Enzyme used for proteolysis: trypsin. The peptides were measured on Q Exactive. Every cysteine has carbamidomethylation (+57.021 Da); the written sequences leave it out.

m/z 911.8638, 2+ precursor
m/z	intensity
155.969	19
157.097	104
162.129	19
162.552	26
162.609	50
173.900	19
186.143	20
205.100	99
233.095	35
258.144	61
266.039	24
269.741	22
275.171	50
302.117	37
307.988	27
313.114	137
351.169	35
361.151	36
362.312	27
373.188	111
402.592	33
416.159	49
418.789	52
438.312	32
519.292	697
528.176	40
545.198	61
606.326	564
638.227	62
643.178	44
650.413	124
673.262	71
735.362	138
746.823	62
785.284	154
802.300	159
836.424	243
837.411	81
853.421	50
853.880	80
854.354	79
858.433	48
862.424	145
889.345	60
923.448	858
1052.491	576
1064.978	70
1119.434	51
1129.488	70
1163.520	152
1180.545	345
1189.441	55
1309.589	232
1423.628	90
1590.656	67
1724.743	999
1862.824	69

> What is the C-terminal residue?
That is lysine (K).

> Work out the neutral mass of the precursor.
The calculation (m/z − 1.00728) × 2 returns 1821.713 Da.

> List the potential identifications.
TMS(ph)NEQESTESPFQK
Est. probability: 0.95

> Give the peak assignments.
205.100,a2
233.095,b2
258.144,y2-17
275.171,y2
302.117,b3-98
373.188,int. PFQ
416.159,b4-98
519.292,y4
545.198,b5-98
606.326,y5
643.178,b5
673.262,b6-98
735.362,y6
746.823,y13-98^2+
802.300,b7-98
836.424,y7
889.345,b8-98
923.448,y8
1052.491,y9
1119.434,b10-98
1163.520,y10-17
1180.545,y10
1309.589,y11
1423.628,y12

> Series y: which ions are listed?
y2, y4, y5, y6, y7, y8, y9, y10, y11 and y12.

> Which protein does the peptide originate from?
Reticulon (rtn3, A0A6P6PNP2, Carassius auratus), residues 188 to 202.

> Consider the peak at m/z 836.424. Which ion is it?
For m/z 836.424, the assignment is y7: the last 7 residues (TESPFQK), charge 1+.